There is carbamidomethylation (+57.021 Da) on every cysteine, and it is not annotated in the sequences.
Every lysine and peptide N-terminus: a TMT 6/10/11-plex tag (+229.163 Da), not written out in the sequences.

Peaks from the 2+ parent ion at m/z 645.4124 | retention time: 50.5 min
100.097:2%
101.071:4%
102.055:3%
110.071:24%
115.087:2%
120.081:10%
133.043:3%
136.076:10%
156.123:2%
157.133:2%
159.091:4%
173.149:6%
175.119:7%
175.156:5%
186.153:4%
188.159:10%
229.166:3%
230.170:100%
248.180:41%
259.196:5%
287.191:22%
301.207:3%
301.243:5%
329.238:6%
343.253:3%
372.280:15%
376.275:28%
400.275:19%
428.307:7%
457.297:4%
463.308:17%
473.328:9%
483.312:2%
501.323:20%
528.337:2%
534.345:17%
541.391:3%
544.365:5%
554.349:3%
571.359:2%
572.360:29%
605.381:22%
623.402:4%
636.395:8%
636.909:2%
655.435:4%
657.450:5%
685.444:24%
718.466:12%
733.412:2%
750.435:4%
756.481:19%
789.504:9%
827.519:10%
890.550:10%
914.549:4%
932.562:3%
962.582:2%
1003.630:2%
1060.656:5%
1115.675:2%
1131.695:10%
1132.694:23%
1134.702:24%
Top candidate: GLTALAASK - confident
Mods: only the fixed ones
Chemical formula: C52[13C]8H106N12[15N]2O16
Precursor mass error: -1.4 ppm
Protein match: Nucleolar protein 56 (NOP56, I3KX47)
Protein positions: 136-144
Organism: Oreochromis niloticus
Measured neutral mass: 1288.810 Da
Order not fixed by the main ion series: none
Peak assignments: 230.170 (whole tag), 259.196 (a1), 287.191 (b1), 372.280 (a2), 376.275 (y1), 400.275 (b2), 463.308 (y2), 473.328 (a3), 483.312 (b3-H2O), 501.323 (b3), 534.345 (y3), 544.365 (a4), 554.349 (b4-H2O), 572.360 (b4), 605.381 (y4), 657.450 (a5), 685.444 (b5), 718.466 (y5), 756.481 (b6), 789.504 (y6), 827.519 (b7), 890.550 (y7), 914.549 (b8), 1003.630 (y8)

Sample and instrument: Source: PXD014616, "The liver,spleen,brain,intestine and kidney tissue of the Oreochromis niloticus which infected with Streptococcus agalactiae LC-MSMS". The sample was obtained from Oreochromis niloticus niloticus. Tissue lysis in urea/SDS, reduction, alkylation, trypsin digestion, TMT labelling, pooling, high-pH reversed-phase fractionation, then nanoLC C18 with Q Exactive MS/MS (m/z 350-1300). Recorded for this sample: fraction: 10. Digestion was done with trypsin. Acquisition: HCD on Q Exactive.